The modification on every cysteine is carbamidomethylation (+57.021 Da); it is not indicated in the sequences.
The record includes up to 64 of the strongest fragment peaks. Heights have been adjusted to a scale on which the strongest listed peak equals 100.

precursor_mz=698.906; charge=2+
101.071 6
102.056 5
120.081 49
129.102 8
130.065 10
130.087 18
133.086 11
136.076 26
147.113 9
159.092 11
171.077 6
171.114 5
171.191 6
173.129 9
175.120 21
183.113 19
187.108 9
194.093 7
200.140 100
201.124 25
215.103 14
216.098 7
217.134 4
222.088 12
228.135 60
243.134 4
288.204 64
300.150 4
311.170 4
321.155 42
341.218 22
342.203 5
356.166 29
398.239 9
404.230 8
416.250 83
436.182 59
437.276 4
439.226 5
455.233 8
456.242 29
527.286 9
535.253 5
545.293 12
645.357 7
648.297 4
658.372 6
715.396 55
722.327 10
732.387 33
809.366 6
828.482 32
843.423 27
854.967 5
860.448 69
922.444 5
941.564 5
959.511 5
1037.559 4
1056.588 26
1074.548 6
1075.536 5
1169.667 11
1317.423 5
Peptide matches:
1) NLLDILGLEPTAK (prob. 99%)
PTMs: none
Monoisotopic mass: 1395.7973 Da
Intensity explained: 45%
Bond coverage: 9 of 12
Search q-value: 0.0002
Organism: Trypanosoma brucei
Measured neutral mass: 1395.797 Da
Annotation: 102.06 = imm E | 129.10 = y1-H2O+ | 130.09 = y1-NH3+ | 147.11 = y1+ | 171.11 = internal-LG | 200.14 = a2+ | 201.12 = y2-NH3+ | 228.14 = b2+ | 243.13 = internal-LE | 341.22 = b3+ | 342.20 = internal-LLD | 398.24 = y4-H2O+ | 416.25 = y4+ | 456.24 = b4+ | 527.29 = y5-H2O+ | 545.29 = y5+ | 658.37 = y6+ | 715.40 = y7+ | 828.48 = y8+ | 941.56 = y9+ | 1056.59 = y10+ | 1169.67 = y11+

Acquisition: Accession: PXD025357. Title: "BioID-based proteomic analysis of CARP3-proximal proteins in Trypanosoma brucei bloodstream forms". Source organism: Trypanosoma brucei. Conditions of this sample: material: cells; time: bloodstream form. Enzymatic digestion was performed using trypsin. Source instrument: Q Exactive. The peak lists were processed by MaxQuant, which moves fragments of known charge to their 1+ m/z.